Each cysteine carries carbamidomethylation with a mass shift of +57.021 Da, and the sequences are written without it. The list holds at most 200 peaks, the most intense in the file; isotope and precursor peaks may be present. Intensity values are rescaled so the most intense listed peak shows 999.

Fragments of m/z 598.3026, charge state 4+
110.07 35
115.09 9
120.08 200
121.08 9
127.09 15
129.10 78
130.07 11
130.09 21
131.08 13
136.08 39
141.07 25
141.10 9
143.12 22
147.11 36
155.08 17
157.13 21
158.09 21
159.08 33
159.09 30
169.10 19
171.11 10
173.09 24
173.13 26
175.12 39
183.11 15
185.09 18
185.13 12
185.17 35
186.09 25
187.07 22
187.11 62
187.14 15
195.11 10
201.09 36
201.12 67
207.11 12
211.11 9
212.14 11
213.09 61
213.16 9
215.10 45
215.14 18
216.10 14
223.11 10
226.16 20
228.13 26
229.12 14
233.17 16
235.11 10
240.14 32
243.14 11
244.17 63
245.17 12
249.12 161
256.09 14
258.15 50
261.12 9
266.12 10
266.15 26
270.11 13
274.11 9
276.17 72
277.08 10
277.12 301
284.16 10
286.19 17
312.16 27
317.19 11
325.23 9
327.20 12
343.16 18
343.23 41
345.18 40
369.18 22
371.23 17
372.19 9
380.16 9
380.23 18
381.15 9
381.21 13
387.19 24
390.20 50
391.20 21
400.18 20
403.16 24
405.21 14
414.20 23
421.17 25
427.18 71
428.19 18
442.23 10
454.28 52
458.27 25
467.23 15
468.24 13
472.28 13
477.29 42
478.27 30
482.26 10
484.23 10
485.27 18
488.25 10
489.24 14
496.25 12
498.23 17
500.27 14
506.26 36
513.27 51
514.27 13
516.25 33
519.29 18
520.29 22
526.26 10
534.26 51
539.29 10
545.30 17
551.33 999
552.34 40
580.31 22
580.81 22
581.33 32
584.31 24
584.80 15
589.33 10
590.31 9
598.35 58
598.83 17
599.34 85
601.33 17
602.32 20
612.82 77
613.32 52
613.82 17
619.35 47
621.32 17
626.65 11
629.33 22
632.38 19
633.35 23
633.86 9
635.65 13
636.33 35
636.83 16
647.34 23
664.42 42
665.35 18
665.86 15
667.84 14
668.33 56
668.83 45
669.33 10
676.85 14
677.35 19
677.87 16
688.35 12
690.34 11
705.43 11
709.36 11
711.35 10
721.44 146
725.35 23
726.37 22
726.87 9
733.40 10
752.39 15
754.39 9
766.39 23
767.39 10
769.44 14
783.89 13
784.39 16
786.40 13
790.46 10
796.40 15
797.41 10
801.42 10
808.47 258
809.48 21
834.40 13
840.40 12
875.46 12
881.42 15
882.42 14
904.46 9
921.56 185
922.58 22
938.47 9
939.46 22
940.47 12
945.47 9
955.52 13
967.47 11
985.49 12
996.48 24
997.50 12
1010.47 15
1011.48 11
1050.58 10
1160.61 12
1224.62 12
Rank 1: VDINAPDVDVQGPDWHLKM[Oxidation]PK - good, 90%
Precursor mass error: +3.2 ppm
Intensity explained: 17%
Protein: Neuroblast differentiation-associated protein AHNAK (AHNAK, Q09666)
Protein's organism: Homo sapiens
Peaks accounted for: {"147.11": "y1", "244.17": "y2", "519.29": "y4", "632.38": "y5", "769.44": "y6", "955.52": "y7", "478.27": "y7^2", "584.31": "y9^2", "1224.62": "y10", "612.82": "y10^2", "676.85": "y11^2", "726.37": "y12^2", "783.89": "y13^2", "626.65": "y16^3", "215.10": "b2", "442.23": "b4", "513.27": "b5", "725.35": "b7", "129.10": "y1-18", "130.09": "y1-17", "226.16": "y2-18", "327.20": "y3-64", "580.81": "y10-64^2", "667.84": "y11-18^2", "668.33": "y11-17^2", "187.11": "a2", "485.27": "a5", "110.07": "imm. H", "159.09": "imm. W", "245.17": "y2 iso1", "514.27": "b5 iso1", "584.80": "y9^2 iso1", "613.32": "y10^2 iso1", "613.82": "y10^2 iso2", "668.83": "y11-17^2 iso1", "669.33": "y11-17^2 iso2", "677.35": "y11^2 iso1", "726.87": "y12^2 iso1", "784.39": "y13^2 iso1"}

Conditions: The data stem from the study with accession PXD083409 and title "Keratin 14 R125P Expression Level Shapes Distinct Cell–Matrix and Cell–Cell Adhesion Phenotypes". Species: Homo sapiens. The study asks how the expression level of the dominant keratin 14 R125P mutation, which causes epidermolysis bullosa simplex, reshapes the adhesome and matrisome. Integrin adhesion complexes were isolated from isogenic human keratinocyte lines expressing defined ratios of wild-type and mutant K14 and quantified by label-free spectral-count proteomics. Conditions of this sample: material: integrin adhesion complexes from keratinocytes; time: 72 h culture; extract: DTBP-crosslinked integrin adhesion complex isolation, in-gel trypsin digestion. For digestion, trypsin was used. Recorded on Q Exactive HF.